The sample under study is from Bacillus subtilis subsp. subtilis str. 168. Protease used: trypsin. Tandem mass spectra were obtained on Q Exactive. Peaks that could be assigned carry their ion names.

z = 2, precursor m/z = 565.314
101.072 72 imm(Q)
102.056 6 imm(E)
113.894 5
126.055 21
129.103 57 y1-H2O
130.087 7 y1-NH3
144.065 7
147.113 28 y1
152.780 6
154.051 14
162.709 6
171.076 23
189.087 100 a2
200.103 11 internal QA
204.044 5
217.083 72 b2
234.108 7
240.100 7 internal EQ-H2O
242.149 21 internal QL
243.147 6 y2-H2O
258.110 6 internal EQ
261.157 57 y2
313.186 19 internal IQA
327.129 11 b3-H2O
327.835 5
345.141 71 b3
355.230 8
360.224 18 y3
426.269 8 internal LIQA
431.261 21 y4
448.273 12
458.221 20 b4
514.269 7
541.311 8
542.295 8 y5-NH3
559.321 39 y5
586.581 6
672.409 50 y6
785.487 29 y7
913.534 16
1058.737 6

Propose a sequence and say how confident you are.
SEQLIQAVNK
How sure: 99%